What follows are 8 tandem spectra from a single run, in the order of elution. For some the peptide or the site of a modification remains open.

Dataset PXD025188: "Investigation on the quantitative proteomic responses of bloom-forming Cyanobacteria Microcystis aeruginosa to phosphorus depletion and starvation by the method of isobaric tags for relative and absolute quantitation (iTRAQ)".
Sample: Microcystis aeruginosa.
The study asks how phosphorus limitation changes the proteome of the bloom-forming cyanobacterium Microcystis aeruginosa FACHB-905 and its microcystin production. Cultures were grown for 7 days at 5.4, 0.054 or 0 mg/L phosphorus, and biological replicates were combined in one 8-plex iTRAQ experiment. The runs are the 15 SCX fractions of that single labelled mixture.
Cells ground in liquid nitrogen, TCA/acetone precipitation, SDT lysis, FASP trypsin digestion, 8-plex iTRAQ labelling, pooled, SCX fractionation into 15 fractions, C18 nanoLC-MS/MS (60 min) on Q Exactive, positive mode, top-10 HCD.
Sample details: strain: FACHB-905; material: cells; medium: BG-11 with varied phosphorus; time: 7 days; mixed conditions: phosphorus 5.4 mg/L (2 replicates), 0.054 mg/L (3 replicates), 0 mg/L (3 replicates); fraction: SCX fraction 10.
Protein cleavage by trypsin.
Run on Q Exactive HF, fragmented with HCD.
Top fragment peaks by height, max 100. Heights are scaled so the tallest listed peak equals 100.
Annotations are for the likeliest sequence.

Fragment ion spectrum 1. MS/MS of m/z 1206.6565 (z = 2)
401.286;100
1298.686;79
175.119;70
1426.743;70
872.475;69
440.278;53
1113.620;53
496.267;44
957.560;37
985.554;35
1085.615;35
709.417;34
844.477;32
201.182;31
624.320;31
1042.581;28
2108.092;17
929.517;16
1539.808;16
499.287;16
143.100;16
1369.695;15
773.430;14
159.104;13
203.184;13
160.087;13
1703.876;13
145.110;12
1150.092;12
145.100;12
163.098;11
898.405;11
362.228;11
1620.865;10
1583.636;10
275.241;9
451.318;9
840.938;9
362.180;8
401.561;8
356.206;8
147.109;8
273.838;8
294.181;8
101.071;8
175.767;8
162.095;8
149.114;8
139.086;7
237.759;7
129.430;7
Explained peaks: 401.286 [y(3)], 1298.686 [y(12)], 175.119 [y(1)], 1426.743 [y(14)], 872.475 [b(4)], 1113.620 [b(7)], 985.554 [b(5)], 709.417 [b(3)], 1042.581 [b(6)], 929.517 [y(8)], 1539.808 [b(12)], 499.287 [y(4)-NH3], 773.430 [y(6)], 1620.865 [b(13)-H2O], 101.071 [imm Q]
Peptide: (itraq8)-LYQYLGAPSGQGVAWDLIR via the M+1 peak
Chance of being right: 99%
Alternative assignments: none found

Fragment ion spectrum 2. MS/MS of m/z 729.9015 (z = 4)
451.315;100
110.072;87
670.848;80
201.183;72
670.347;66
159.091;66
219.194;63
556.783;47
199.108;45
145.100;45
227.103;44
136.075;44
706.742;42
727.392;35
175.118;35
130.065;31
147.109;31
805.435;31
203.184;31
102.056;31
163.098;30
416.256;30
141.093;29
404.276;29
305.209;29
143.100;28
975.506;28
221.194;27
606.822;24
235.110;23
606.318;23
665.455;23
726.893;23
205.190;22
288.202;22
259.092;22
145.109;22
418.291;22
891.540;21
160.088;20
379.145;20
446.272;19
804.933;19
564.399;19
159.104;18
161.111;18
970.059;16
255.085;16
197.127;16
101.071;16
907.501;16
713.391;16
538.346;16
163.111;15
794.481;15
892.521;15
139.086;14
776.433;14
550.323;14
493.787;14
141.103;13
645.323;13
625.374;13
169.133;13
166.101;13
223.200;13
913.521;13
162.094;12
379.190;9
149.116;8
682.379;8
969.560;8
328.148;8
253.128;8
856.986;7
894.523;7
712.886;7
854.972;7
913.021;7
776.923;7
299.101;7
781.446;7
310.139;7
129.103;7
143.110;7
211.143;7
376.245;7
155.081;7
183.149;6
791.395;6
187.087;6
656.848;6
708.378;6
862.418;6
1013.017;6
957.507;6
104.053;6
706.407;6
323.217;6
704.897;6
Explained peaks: 451.315 [y(1)], 110.072 [imm H], 670.848 [b(9)^2 13C], 670.347 [b(9)^2], 159.091 [imm W], 556.783 [b(7)^2], 727.392 [b(10)^2 13C], 805.435 [b(12)^2 13C], 102.056 [imm E], 305.209 [whole tag], 975.506 [b(6)], 606.822 [b(8)^2 13C], 606.318 [b(8)^2], 665.455 [y(3)], 726.893 [b(10)^2], 891.540 [y(5)], 446.272 [y(5)^2], 804.933 [b(12)^2], 564.399 [y(2)], 970.059 [y(14)^2], 101.071 [imm Q], 794.481 [y(4)], 892.521 [y(13)-H2O^2], 776.433 [b(11)^2], 328.148 [int. PET], 310.139 [int. PET-H2O], 791.395 [b(4)], 862.418 [b(5)], 957.507 [b(6)-H2O]
Peptide: (itraq8)-QENDALHVQIVGVWEPETLK(itraq8) via the M+3 peak
Chance of being right: 98%
Alternative assignments: none found

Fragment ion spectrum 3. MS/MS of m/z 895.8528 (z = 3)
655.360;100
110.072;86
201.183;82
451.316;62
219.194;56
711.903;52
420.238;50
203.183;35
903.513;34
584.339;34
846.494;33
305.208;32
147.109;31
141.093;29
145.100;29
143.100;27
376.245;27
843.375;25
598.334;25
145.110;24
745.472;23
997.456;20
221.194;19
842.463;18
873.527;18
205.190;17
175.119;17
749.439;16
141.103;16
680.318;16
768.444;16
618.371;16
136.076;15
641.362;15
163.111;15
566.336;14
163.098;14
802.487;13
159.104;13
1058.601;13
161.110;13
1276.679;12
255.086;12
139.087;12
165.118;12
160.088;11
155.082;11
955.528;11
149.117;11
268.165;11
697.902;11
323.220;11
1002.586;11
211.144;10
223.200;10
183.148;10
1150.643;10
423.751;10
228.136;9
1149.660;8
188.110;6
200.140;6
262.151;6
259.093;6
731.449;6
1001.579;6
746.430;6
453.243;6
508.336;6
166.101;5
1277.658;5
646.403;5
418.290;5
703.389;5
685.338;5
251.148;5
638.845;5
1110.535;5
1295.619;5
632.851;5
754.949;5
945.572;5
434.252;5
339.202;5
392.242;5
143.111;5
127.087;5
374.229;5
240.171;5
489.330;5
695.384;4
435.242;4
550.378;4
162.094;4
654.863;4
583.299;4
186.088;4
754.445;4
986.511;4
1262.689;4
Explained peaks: 655.360 [b(11)^2], 110.072 [imm H], 451.316 [y(1)], 711.903 [b(12)^2], 903.513 [y(7)], 846.494 [y(6)], 305.208 [whole tag], 376.245 [b(1)], 598.334 [b(10)^2], 842.463 [y(14)^2], 873.527 [b(6)], 749.439 [y(5)], 768.444 [b(13)^2], 618.371 [b(3)], 566.336 [y(9)-H2O^2], 802.487 [b(5)], 1058.601 [b(9)], 1002.586 [y(8)], 423.751 [y(6)^2], 1149.660 [y(9)], 731.449 [b(4)], 1001.579 [b(8)], 508.336 [y(2)], 703.389 [b(12)-NH3^2], 489.330 [b(2)], 186.088 [int. AGG]
Peptide: (itraq8)-ALEIAAAGGHNLIFVGPPGSGK(itraq8) via the M+1 peak
Chance of being right: 99%
Alternative assignments: none found

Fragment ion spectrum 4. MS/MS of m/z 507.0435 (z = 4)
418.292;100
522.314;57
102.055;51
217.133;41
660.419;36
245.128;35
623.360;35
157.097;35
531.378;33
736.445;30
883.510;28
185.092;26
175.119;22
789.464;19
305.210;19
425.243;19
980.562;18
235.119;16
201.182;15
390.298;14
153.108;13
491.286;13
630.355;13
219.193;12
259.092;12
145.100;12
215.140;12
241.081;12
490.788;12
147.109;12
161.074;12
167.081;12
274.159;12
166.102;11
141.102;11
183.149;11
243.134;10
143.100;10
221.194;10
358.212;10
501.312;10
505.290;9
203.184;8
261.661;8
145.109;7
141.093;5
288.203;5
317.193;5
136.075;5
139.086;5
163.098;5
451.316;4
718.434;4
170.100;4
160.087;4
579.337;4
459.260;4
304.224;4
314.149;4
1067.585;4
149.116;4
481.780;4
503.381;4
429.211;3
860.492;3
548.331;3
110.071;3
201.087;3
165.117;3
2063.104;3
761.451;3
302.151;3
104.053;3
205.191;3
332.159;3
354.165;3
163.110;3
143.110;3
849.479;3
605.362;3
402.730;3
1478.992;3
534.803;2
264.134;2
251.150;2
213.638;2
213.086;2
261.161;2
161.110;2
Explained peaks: 418.292 [b(1)], 522.314 [y(4)], 102.055 [imm E], 217.133 [int. PF-CO], 660.419 [b(3)], 245.128 [int. PF], 623.360 [y(5)], 157.097 [int. PS-CO], 531.378 [b(2)], 736.445 [y(6)], 883.510 [y(7)], 185.092 [int. PS], 175.119 [y(1)], 789.464 [b(4)], 305.210 [whole tag], 980.562 [y(8)], 235.119 [int. PH], 390.298 [a(1)], 491.286 [y(8)^2 13C], 259.092 [int. EE], 215.140 [int. LT], 241.081 [int. EE-H2O], 490.788 [y(8)^2], 167.081 [int. PS-H2O], 243.134 [int. LE], 358.212 [int. PFL], 505.290 [y(4)-NH3], 261.661 [y(4)^2], 288.203 [y(2)], 718.434 [y(6)-H2O], 459.260 [int. PFLT], 314.149 [int. SPF-H2O], 1067.585 [y(9)], 481.780 [y(8)-H2O^2], 503.381 [a(2)], 429.211 [int. PSPF], 860.492 [b(5)], 110.071 [imm H], 201.087 [int. EA], 332.159 [int. SPF], 251.150 [int. HL], 261.161 [int. FL]
Peptide: (itraq8)-LLEEAPSPFLTPHLR via the M+1 peak
Chance of being right: 99%
Alternative assignments: none found

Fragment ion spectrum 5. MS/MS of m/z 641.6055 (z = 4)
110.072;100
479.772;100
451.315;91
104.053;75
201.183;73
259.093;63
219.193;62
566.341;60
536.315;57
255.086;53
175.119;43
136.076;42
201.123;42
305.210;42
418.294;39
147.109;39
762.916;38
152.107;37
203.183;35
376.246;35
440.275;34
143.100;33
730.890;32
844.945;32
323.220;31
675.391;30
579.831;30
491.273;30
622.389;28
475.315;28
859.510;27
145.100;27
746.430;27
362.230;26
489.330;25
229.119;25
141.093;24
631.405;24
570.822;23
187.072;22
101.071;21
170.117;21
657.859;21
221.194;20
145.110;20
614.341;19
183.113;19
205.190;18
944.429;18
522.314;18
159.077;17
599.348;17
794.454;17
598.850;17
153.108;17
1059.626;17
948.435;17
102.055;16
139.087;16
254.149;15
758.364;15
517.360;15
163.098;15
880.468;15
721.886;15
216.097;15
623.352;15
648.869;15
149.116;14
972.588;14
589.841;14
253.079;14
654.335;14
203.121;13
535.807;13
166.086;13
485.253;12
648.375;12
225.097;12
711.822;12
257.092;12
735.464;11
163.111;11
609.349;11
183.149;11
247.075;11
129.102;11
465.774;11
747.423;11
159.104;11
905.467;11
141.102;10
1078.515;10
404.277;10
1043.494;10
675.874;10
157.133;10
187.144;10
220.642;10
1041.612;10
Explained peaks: 110.072 [imm H], 451.315 [y(1)], 104.053 [imm M], 566.341 [y(2)], 305.210 [whole tag], 762.916 [b(12)^2], 376.246 [b(1)], 675.391 [b(4)], 859.510 [b(6)], 746.430 [b(5)], 489.330 [b(2)], 599.348 [b(9)^2 13C], 794.454 [y(4)], 598.850 [b(9)^2], 1059.626 [b(8)], 102.055 [imm E], 972.588 [b(7)], 589.841 [b(9)-H2O^2], 648.375 [b(10)^2], 1041.612 [b(8)-H2O]
Peptide: (itraq8)-ALGEALISHVNN(deam)LMDLDK(itraq8) via the M+1 peak
Chance of being right: 55%
Alternative assignments: (itraq8)-ALGEALISHVN(deam)NLMDLDK(itraq8) via the M+1 peak - 35%

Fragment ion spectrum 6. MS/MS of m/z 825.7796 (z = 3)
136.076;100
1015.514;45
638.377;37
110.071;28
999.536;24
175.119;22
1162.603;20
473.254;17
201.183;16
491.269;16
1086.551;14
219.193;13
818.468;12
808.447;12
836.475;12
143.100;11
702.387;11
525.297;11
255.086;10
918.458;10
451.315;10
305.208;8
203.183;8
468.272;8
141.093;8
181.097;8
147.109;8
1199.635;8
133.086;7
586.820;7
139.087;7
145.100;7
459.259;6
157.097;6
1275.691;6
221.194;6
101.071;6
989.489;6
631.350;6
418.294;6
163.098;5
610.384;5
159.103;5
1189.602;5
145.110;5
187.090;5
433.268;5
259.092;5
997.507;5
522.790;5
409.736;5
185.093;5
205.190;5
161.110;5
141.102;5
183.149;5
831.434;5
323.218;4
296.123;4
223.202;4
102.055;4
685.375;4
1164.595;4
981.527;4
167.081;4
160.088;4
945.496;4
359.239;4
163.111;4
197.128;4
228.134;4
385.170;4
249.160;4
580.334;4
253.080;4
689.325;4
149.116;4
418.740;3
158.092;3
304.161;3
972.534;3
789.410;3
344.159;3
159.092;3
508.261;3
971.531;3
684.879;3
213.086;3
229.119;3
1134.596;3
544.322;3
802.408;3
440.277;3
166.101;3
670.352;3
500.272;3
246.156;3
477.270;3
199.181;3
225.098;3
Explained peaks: 136.076 [imm Y], 1015.514 [y(10)], 638.377 [b(3)], 999.536 [b(6)], 175.119 [y(1)], 1162.603 [b(7)], 1086.551 [y(11)], 818.468 [b(5)-H2O], 836.475 [b(5)], 702.387 [y(7)], 525.297 [b(2)], 918.458 [y(9)], 468.272 [b(1)], 1199.635 [y(12)], 157.097 [int. PS-CO], 1275.691 [b(8)], 631.350 [y(6)], 610.384 [a(3)], 997.507 [y(10)-H2O], 185.093 [int. PS], 831.434 [y(8)], 102.055 [imm E], 981.527 [b(6)-H2O], 167.081 [int. PS-H2O], 359.239 [y(3)], 228.134 [int. NL], 385.170 [int. APSE], 158.092 [y(1)-NH3], 508.261 [y(10)^2], 544.322 [y(5)], 440.277 [a(1)], 246.156 [y(2)]
Peptide: (itraq8)-YGLPTYYIIAPSEASANLAR via the M+1 peak
Chance of being right: 99%
Alternative assignments: none found

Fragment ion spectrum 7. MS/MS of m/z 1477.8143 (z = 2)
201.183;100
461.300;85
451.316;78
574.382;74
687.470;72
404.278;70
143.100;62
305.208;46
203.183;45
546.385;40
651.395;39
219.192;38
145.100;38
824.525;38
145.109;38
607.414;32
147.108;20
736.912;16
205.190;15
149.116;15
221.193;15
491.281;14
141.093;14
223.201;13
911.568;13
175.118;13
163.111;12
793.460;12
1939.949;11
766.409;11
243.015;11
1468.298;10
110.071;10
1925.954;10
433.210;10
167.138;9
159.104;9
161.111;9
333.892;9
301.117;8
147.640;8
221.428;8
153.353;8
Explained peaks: 461.300 [b(2)], 451.316 [y(1)], 574.382 [b(3)], 687.470 [b(4)], 404.278 [b(1)], 546.385 [a(3)], 651.395 [y(3)], 824.525 [b(5)], 1468.298 [p-NH3^2], 110.071 [imm H]
Peptide: (itraq8)-VGILHSLSGTMAISETSVVDAEK(itraq8) via the M+2 peak
Chance of being right: 90%
Alternative assignments: none found

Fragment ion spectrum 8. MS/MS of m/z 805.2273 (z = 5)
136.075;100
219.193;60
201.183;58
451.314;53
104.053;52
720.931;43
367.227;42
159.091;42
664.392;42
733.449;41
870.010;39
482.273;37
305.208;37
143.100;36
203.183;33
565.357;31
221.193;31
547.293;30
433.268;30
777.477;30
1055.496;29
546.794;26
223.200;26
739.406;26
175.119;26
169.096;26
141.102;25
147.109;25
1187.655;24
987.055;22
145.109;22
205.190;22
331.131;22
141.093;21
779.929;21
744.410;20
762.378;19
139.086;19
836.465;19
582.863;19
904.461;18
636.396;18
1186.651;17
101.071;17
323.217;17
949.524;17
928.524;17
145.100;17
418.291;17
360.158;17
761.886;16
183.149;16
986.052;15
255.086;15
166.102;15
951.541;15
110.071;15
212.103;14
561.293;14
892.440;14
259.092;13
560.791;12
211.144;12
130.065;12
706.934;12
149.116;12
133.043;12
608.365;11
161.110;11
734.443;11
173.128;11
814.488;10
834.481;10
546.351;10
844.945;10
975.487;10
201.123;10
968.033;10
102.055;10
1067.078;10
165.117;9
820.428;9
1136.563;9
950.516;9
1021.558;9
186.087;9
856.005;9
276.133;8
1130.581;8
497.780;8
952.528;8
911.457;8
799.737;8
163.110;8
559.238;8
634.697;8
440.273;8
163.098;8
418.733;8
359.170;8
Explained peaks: 136.075 [imm Y], 451.314 [y(1)], 720.931 [b(7)^2], 367.227 [y(4)^2], 159.091 [imm W], 664.392 [b(6)^2], 733.449 [y(4)], 870.010 [b(10)^2], 305.208 [whole tag], 565.357 [y(2)], 433.268 [b(1)], 777.477 [b(8)^2], 987.055 [b(12)^2], 582.863 [b(5)^2], 636.396 [y(3)], 101.071 [imm Q], 949.524 [y(6)], 951.541 [b(11)^2], 133.043 [imm C(cam)], 834.481 [y(5)], 546.351 [b(2)], 102.055 [imm E], 1067.078 [b(13)^2]
Peptide: (itraq8)-QIGK(itraq8)EYLLGQYAC(cam)WNYFQTVDTPANK(itraq8) via the M+2 peak
Chance of being right: 85%
Alternative assignments: (itraq8)-QIGK(itraq8)EYLLGQYAC(cam)WN(deam)YFQTVDTPANK(itraq8) via the M+1 peak - 10%